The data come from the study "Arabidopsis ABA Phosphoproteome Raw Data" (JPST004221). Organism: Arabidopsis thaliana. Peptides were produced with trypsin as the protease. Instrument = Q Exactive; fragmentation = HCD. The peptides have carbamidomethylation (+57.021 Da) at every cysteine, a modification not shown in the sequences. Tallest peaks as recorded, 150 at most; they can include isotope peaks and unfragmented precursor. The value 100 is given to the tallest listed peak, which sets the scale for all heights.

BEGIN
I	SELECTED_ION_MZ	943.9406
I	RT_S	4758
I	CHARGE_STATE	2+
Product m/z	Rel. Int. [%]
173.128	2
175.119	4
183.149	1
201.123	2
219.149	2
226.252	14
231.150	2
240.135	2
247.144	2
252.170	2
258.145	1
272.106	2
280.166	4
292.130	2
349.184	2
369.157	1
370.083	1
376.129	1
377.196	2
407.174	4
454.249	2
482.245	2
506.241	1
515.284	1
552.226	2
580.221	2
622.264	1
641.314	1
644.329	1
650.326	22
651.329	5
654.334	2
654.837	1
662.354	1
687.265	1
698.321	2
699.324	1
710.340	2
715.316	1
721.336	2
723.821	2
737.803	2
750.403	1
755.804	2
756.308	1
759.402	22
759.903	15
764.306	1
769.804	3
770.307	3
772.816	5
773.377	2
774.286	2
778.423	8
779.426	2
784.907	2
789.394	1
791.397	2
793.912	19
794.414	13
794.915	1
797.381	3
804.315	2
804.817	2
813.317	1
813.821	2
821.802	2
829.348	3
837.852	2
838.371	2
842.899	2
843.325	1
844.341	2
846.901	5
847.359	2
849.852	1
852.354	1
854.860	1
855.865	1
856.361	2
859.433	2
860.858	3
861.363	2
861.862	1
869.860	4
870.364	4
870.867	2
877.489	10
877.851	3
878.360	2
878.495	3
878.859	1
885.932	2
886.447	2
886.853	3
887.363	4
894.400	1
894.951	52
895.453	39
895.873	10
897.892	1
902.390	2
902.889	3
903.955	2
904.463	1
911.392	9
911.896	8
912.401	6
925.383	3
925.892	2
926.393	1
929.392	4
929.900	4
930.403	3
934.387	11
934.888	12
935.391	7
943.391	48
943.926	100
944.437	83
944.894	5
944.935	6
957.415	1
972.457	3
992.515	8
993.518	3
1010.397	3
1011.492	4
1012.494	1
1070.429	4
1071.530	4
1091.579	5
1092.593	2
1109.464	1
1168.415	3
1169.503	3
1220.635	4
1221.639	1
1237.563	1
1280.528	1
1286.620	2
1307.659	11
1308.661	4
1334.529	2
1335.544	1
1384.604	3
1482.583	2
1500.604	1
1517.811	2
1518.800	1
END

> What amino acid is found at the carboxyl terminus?
Arginine (R).

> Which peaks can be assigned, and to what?
175.119: y1; 349.184: y3; 650.326: y6; 778.423: y7; 877.489: y8; 992.515: y9; 1091.579: y10; 1220.635: y11; 1307.659: y12; 654.334: y12++; 759.402: y14++; 842.899: y15++; 370.083: b3; 580.221: b5; 1010.397: b9; 1109.464: b10; 1237.563: b11; 750.403: y14-H2O++; 793.912: y15-H3PO4++; 859.433: y16-H3PO4++; 272.106: b3-H3PO4; 369.157: b4-H3PO4; 482.245: b5-H3PO4; 698.321: b7-H3PO4; 797.381: b8-H3PO4; 552.226: a5; 894.951: precursor-H3PO4++; 173.128: int IS-CO; 201.123: int IS; 292.130: int GFS; 641.314: int PISEVD; 651.329: y6 isotope; 654.837: y12++ isotope; 699.324: b7-H3PO4 isotope; 759.903: y14++ isotope; 779.426: y7 isotope; 794.414: y15-H3PO4++ isotope; 794.915: y15-H3PO4++ 2nd isotope; 878.495: y8 isotope; 895.453: precursor-H3PO4++ isotope; 993.518: y9 isotope; 1221.639: y11 isotope; 1308.661: y12 isotope

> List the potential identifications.
AMS[+79.9663]PISEVDVKPGFSSR
P(correct): 0.99

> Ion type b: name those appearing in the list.
b3, b5, b9, b10 and b11.